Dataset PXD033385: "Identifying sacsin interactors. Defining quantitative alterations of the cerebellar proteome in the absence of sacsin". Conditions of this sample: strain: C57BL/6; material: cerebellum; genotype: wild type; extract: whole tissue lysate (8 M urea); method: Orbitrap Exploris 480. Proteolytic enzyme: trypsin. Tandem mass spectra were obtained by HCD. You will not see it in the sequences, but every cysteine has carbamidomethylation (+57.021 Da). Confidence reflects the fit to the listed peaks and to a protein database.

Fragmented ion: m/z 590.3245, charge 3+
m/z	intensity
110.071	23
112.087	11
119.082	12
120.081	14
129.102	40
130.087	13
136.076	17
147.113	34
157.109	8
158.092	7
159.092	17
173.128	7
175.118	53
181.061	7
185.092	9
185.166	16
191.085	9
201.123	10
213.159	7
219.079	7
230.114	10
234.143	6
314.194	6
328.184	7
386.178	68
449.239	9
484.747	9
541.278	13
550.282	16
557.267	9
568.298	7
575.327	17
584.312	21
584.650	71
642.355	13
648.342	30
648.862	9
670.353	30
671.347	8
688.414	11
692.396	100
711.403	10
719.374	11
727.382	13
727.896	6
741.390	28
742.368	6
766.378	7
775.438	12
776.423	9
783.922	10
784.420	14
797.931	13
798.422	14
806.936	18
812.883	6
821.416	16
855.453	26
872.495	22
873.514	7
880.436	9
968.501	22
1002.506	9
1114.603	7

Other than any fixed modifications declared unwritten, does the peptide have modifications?
No, there is none to report.

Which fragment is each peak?
| m/z | ion |
|---|---|
| 175.118 | y1 |
| 575.327 | y4 |
| 688.414 | y5 |
| 775.438 | y6 |
| 872.495 | y7 |
| 1114.603 | y9 |
| 692.396 | y11^2 |
| 806.936 | y13^2 |
| 386.178 | b3 |
| 328.184 | b5^2 |
| 449.239 | b7^2 |
| 541.278 | b9^2 |
| 648.342 | b11^2 |
| 741.390 | b12^2 |
| 797.931 | b13^2 |
| 157.109 | y1-18 |
| 158.092 | y1-17 |
| 798.422 | y13-17^2 |
| 880.436 | b7-17 |
| 584.312 | prec-18^3 |
| 584.650 | prec-17^3 |
| 173.128 | int. SI-28 |
| 185.092 | int. PS |
| 201.123 | int. SI |
| 112.087 | Imm-R-17 |
| 159.092 | Imm-W |

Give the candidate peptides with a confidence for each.
- RNDLRQNPSITWIR (0.99)

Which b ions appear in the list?
b3, b5, b7, b9, b11, b12 and b13.

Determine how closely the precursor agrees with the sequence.
Against the calculated m/z of 590.3237, the error is +1.4 ppm.

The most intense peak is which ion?
m/z 692.396 is y11^2: the last 11 residues (LRQNPSITWIR), charge 2+.